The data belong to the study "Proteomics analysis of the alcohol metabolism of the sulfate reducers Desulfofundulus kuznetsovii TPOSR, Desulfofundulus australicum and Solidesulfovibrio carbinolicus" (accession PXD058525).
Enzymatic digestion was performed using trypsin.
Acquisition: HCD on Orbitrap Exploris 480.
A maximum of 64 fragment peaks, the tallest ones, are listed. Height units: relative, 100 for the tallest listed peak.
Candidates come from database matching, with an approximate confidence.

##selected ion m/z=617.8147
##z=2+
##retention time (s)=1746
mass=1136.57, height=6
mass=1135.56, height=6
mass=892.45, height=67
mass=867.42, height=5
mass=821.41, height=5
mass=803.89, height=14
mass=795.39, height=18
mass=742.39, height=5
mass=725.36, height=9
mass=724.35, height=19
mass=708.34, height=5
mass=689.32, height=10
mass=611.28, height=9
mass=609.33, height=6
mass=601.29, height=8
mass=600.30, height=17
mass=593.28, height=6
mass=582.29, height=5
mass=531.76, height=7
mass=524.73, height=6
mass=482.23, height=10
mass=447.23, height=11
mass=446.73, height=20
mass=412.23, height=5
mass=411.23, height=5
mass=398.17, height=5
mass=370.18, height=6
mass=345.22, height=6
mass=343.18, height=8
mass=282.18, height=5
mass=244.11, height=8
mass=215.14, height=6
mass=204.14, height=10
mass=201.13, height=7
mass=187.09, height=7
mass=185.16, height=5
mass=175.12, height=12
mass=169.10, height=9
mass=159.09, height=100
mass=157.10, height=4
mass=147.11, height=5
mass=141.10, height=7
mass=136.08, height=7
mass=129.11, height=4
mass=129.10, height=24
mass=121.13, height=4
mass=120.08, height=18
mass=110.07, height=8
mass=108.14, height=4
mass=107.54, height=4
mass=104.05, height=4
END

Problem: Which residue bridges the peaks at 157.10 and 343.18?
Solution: The gap equals 186.08 and corresponds to tryptophan (W), which has a residue mass of 186.08.

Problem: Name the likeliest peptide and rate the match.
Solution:
* VGWPAIEYDGK: confident

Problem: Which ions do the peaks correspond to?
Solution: 159.09 Imm-W, 892.45 y8, 129.10 a2, 446.73 y8^2, 724.35 y6, 795.39 y7, 689.32 internal PAIEYD, 204.14 y2, 482.23 y4, 611.28 y5, 169.10 internal PA, 343.18 b3, 244.11 internal GW, 136.08 Imm-Y, 141.10 internal PA-CO, 1136.57 y10 M+1, 1135.56 y10, 411.23 internal PAIE, 282.18 internal PAI, 147.11 y1, 157.10 b2

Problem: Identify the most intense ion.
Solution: The ion Imm-W accounts for m/z 159.09: the immonium ion of tryptophan.